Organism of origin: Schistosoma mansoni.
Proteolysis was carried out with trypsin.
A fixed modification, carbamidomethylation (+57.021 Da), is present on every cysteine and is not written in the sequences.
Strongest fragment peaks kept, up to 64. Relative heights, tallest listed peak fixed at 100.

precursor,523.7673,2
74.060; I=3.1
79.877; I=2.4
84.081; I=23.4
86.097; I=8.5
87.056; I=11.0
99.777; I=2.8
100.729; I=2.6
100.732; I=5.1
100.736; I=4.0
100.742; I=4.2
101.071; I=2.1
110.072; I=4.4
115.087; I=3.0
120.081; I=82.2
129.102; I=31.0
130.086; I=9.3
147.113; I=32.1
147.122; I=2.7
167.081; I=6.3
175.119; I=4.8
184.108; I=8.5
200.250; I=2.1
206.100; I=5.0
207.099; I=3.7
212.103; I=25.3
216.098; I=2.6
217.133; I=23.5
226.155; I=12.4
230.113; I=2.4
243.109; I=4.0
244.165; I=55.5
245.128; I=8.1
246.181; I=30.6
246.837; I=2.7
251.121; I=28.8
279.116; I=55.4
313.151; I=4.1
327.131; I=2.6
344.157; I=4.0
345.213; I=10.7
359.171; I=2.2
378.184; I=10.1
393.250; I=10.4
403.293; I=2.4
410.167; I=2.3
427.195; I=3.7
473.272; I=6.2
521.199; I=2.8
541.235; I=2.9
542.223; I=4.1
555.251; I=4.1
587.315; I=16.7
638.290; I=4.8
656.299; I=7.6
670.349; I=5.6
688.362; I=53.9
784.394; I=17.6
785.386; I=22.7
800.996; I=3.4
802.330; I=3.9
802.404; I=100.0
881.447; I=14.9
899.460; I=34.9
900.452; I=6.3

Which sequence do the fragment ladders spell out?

The precursor sits at m/z 523.7673 with charge 2+, so the neutral mass is 1045.520 Da.

The y-ion series, read from the C-terminus, with a start of 19.018 (water plus a proton):
y1 147.113: +128.095 = K
y2 244.165: +97.052 = P
y3 345.213: +101.048 = T
y4 473.272: +128.059 = Q
y5 587.315: +114.043 = N
y6 688.362: +101.047 = T
y7 802.404: +114.042 = N
y8 899.460: +97.056 = P
End of the y ladder to MH+: 147.07 = F

Reading the b ions from the N-terminus, with a proton (1.007) as the start:
b2 245.128: +244.121 = maybe F + P, or L/I + M; order not shown
b3 359.171: +114.043 = N

The sequence assigned to this spectrum is FPNTNQTPK, and its computed mass is 1045.519 Da.

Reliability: confident
Explained peaks:
  74.060 imm(T)
  84.081 imm(K-NH3)
  87.056 imm(N)
  101.071 imm(Q)
  120.081 imm(F)
  129.102 y1-H2O
  130.086 y1-NH3
  147.113 y1
  184.108 PN-CO internal
  212.103 PN internal
  216.098 NT internal
  217.133 a2
  226.155 y2-H2O
  230.113 QT internal
  243.109 NQ internal
  244.165 y2
  245.128 b2
  313.151 PNT internal
  344.157 TNQ internal
  345.213 y3
  359.171 b3
  427.195 PNTN internal
  473.272 y4
  555.251 PNTNQ internal
  587.315 y5
  656.299 PNTNQT internal
  670.349 y6-H2O
  688.362 y6
  784.394 y7-H2O
  785.386 y7-NH3
  802.404 y7
  881.447 y8-H2O
  899.460 y8